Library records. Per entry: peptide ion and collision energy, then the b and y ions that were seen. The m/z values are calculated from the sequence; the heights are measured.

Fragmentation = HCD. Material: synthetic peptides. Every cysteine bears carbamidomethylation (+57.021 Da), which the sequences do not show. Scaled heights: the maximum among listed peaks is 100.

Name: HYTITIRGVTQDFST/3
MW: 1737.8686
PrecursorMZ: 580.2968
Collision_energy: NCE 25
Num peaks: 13
120.066 22 y1+
207.098 21 y2+
301.130 11 b2+
354.166 1 y3+
402.177 2 b3+
443.251 2 b7++
521.296 9 b9++
571.819 10 b10++
635.849 11 b11++
693.362 100 b12++
766.896 73 b13++
801.412 10 y14++
810.412 33 b14++

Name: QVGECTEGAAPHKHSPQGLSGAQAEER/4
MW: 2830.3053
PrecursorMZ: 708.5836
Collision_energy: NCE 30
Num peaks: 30
175.119 6 y1+
228.134 20 b2+
285.156 17 b3+
304.162 17 y2+
316.654 5 y5++
414.198 6 b4+
424.199 13 y8++
433.204 11 y3+
504.241 39 y4+
610.306 24 y17+++
621.807 25 y12++
632.300 31 y5+
676.672 27 y20+++
691.325 9 b20+++
703.337 22 y6+
719.686 17 y21+++
733.853 7 y14++
734.012 6 b22+++
753.368 41 y22+++
760.358 42 y7+
795.360 7 b15++
806.712 59 y23+++
847.390 59 y8+
849.726 14 y24+++
868.733 100 y25+++
901.756 12 y26+++
914.956 41 y17++
950.475 10 y18++
1014.504 10 y20++
1017.496 15 y10+

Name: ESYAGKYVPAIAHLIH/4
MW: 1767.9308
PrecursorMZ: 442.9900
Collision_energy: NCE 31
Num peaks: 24
156.077 71 y1+
217.082 3 b2+
235.147 11 y6+++
260.156 9 y4++
269.161 18 y2+
291.176 31 y8+++
295.674 11 y5++
352.216 12 y6++
382.245 13 y3+
387.735 16 y7++
436.261 100 y8++
440.259 6 y12+++
463.938 10 y13+++
485.795 4 y9++
518.293 5 y14+++
519.304 21 y4+
547.303 2 y15+++
567.327 2 y10++
590.341 28 y5+
636.299 1 b6+
703.425 19 y6+
774.462 15 y7+
799.362 2 b7+
871.515 10 y8+

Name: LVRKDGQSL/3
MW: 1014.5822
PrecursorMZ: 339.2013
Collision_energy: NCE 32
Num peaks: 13
132.102 100 y1+
213.160 21 b2+
219.134 30 y2+
306.695 7 b5++
335.206 17 b6++
369.261 31 b3+
399.235 12 b7++
402.222 6 y7++
442.751 10 b8++
451.756 6 y8++
497.356 10 b4+
612.383 22 b5+
669.404 18 b6+

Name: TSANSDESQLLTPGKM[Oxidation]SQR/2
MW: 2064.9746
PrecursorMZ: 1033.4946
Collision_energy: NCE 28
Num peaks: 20
175.119 6 y1+
374.167 1 b4+
390.210 3 y3+
537.245 6 y4+
576.226 2 b6+
705.269 5 b7+
722.361 2 y6+
745.885 12 y13++
792.301 2 b8+
803.399 3 y14++
819.414 100 y7+
846.915 7 y15++
903.936 6 y16++
920.462 51 y8+
939.455 10 y17++
982.971 2 y18++
1247.575 9 b12+
1274.688 6 y11+
1361.721 8 y12+
1490.763 2 y13+

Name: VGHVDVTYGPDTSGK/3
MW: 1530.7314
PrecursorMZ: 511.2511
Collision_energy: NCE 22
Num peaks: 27
147.113 2 y1+
204.134 1 y2+
254.629 1 b5++
291.166 2 y3+
294.156 2 b3+
302.650 59 y6++
304.164 2 b6++
331.161 69 y7++
354.687 30 b7++
392.214 7 y4+
393.224 4 b4+
412.693 58 y8++
436.219 16 b8++
463.217 7 y9++
464.730 28 b9++
507.241 18 y5+
508.251 13 b5+
604.294 84 y6+
607.320 31 b6+
621.293 2 b12++
661.315 100 y7+
708.367 50 b7+
716.839 1 y14++
824.378 40 y8+
871.431 12 b8+
925.426 3 y9+
928.452 9 b9+

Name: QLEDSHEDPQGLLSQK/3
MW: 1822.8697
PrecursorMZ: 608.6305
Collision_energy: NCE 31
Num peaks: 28
147.113 19 y1+
238.147 2 y4++
242.150 9 b2+
275.171 12 y2+
294.689 1 y5++
362.203 54 y3+
435.756 45 y8++
475.287 45 y4+
477.694 1 b8++
486.219 1 b4+
493.269 2 y9++
526.220 5 b9++
588.372 16 y5+
618.760 1 b11++
626.320 10 y11++
645.393 100 y6+
669.836 20 y12++
727.350 15 y13++
773.452 12 y7+
775.360 3 b14++
791.871 28 y14++
839.389 3 b15++
848.413 9 y15++
870.504 70 y8+
954.380 2 b8+
985.531 16 y9+
1051.433 5 b9+
1114.574 9 y10+

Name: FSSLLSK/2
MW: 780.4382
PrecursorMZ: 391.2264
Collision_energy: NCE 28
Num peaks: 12
147.113 7 y1+
230.660 1 y4++
234.145 33 y2+
235.108 19 b2+
274.176 1 y5++
317.692 1 y6++
322.140 2 b3+
347.229 21 y3+
435.224 1 b4+
460.313 8 y4+
547.345 67 y5+
634.377 100 y6+

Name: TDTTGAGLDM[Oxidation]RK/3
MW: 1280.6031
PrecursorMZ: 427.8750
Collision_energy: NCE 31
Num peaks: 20
147.113 7 y1+
217.082 97 b2+
225.628 15 y3++
283.142 5 y4++
303.214 5 y2+
318.130 6 b3+
339.684 6 y5++
368.195 38 y6++
403.713 30 y7++
432.224 100 y8++
450.249 42 y3+
482.748 87 y9++
533.271 71 y10++
565.276 40 y4+
590.785 28 y11++
678.360 12 y5+
735.382 51 y6+
806.419 13 y7+
863.440 48 y8+
964.488 6 y9+

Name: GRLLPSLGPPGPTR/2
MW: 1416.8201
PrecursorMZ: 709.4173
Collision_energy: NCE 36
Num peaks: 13
175.119 35 y1+
214.130 19 b2+
327.214 6 b3+
440.298 16 b4+
624.346 17 y6+
681.368 25 y7+
737.467 5 b7+
794.488 41 b8+
881.484 14 y9+
978.537 100 y10+
1045.615 5 b11+
1091.621 15 y11+
1204.705 19 y12+

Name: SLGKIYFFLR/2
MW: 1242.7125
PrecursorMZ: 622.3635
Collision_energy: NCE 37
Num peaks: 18
175.119 23 y1+
201.123 15 b2+
258.145 3 b3+
288.203 5 y2+
386.240 4 b4+
435.271 10 y3+
493.795 3 y7++
499.324 11 b5+
522.305 4 y8++
578.847 1 y9++
582.340 27 y4+
662.387 1 b6+
745.403 100 y5+
809.456 1 b7+
858.487 86 y6+
986.582 8 y7+
1043.604 49 y8+
1156.688 1 y9+